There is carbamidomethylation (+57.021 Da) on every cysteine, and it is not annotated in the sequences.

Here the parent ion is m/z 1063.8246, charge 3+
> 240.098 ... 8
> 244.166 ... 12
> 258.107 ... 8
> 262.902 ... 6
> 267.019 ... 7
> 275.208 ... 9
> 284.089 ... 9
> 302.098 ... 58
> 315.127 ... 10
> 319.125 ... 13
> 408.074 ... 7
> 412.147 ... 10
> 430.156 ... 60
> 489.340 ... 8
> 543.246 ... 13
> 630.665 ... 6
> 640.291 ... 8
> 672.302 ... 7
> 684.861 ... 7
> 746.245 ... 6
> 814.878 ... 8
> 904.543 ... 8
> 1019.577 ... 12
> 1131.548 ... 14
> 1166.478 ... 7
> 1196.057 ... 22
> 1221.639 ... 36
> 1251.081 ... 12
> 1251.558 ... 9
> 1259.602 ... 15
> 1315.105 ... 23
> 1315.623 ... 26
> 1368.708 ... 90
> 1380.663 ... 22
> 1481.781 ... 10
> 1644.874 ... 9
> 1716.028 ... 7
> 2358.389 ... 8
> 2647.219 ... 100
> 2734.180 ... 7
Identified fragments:
275.208  y2
489.340  y4
904.543  y8
1019.577  y9
1221.639  y11
1368.708  y12
684.861  y12²⁺
1481.781  y13
1644.874  y14
1259.602  y21²⁺
2647.219  y22
1380.663  y23²⁺
302.098  b3
430.156  b4
543.246  b5
1251.081  y21-NH3²⁺
1315.105  y22-H2O²⁺
1315.623  y22-NH3²⁺
284.089  b3-H2O
412.147  b4-H2O
240.098  int(EQ-H2O)
258.107  int(EQ)
First choice: DGEQIEQEEDDEKYIFSDDSSQLTIKK
ID confidence: strong, 90%
Runners-up: none found
Modifications: none
Calculated mass: 3188.4521 Da
Precursor error: -0.0 ppm
Matched intensity: 77%
Cleavages seen: 12 of 26
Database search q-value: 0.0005
Protein: Neural cell adhesion molecule 1 (NCAM1, P13591)
Location: 250-276
Organism: Homo sapiens
Precursor neutral mass: 3188.452 Da
Residues whose order the peaks leave open: D1-E3, Q7-K13, S17-D18, S20-L23, T24-I25

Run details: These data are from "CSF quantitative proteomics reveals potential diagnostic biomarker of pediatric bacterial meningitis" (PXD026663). The sample analysed here came from Homo sapiens. Sample details: material: cerebrospinal fluid. For digestion, trypsin was used. Acquired on Q Exactive. Fragment peaks have been charge-reduced to 1+ wherever their charge could be determined.